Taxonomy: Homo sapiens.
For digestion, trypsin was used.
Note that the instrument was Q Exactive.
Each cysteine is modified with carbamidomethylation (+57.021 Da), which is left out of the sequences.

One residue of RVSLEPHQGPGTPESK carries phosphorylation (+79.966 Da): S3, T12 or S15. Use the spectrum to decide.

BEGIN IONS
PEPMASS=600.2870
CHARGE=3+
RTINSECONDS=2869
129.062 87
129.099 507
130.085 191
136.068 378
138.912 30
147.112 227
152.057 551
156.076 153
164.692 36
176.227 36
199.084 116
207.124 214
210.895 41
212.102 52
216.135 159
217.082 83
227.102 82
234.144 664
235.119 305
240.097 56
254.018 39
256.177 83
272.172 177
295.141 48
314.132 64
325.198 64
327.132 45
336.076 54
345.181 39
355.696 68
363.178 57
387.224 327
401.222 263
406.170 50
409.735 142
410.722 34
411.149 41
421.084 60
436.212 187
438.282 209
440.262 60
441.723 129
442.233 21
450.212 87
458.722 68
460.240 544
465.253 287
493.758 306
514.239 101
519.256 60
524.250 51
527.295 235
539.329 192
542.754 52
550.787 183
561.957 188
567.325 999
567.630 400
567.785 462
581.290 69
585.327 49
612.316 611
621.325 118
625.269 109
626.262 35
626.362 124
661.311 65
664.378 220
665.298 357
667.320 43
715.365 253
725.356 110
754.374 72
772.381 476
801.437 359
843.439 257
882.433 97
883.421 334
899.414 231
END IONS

The position is S3, as in RVS[Phospho]LEPHQGPGTPESK. S3, not T12, is consistent with y11++ at 567.785, b5 at 665.298 and y8 at 772.381. The fragment evidence, y2 at 234.144, y4 at 460.240 and y8 at 772.381, agrees with S3 but not with S15.

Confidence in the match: secure
Identified fragments: 130.09 [y1-NH3], 147.11 [y1], 207.12 [int PH-CO], 212.10 [int GPG], 216.14 [y2-H2O], 217.08 [int ES], 227.10 [int EP], 234.14 [y2], 235.12 [int PH], 256.18 [b2], 314.13 [int PES], 325.20 [b3-H3PO4], 345.18 [y3-H2O], 363.18 [int PHQ], 401.22 [b7-H3PO4++], 438.28 [b4-H3PO4], 441.72 [y9-H2O++], 442.23 [y4-H2O], 450.21 [b7++], 460.24 [y4], 465.25 [b8-H3PO4++], 493.76 [b9-H3PO4++], 514.24 [b8++], 519.26 [y10++], 542.75 [b9++], 567.33 [b5-H3PO4], 567.63 [precursor-H3PO4+++], 567.79 [y11++], 621.33 [b12-H3PO4++], 661.31 [b12-H2O++], 664.38 [b6-H3PO4], 665.30 [b5], 715.37 [y7], 754.37 [y8-H2O], 772.38 [y8], 801.44 [b7-H3PO4], 882.43 [y9-H2O], 883.42 [y9-NH3], 899.41 [b7]